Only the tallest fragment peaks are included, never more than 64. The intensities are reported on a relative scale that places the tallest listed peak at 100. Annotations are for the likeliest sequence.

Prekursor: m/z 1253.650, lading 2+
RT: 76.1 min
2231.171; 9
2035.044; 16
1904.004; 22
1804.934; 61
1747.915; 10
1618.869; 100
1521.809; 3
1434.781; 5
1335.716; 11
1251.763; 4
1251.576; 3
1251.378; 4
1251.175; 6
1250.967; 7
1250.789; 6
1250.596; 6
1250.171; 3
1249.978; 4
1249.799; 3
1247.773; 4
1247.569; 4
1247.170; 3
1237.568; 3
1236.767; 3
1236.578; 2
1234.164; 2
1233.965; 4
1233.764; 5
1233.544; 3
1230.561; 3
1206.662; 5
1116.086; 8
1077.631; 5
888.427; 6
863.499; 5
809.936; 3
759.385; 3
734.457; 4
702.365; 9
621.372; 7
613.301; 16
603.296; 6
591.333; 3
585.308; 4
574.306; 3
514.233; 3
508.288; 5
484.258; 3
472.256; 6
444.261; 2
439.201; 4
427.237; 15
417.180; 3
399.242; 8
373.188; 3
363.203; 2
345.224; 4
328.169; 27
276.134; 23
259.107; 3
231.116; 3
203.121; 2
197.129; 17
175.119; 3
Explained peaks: 175.12 y1, 345.22 y3, 508.29 y4, 621.37 y5, 734.46 y6, 863.50 y7, 1077.63 y9, 1335.72 y11, 1434.78 y12, 1521.81 y13, 1618.87 y14, 809.94 y14++, 1747.92 y15, 1804.93 y16, 1904.00 y17, 2035.04 y18, 2231.17 y20, 1116.09 y20++, 276.13 b2, 373.19 b3, 472.26 b4, 603.30 b5, 702.37 b6, 759.39 b7, 888.43 b8, 259.11 b2-NH3, 444.26 a4, 197.13 internal-PV, 203.12 internal-VM-CO, 231.12 internal-VM, 328.17 internal-PVM, 417.18 internal-MVGE, 427.24 internal-PVMV, 484.26 internal-PVMVG, 613.30 internal-PVMVGE
Candidates, best first:
  FQPVMVGEPSVEETIEILYGLR (confident)
Theoretical neutral mass: 2505.2825 Da
Intensity explained: 79%
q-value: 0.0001
Neutral mass: 2505.285 Da

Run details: Sample origin: Synechocystis sp. PCC 6803 substr. GT-I. Conditions of this sample: strain: PCC 6803 substrain GT-I; material: cells; medium: BG-11; setting: turbidostat photobioreactor, artificial day-night light regime, 7% CO2. Proteolysis was carried out with trypsin. Instrument used: Q Exactive HF. Fragmentation used: HCD.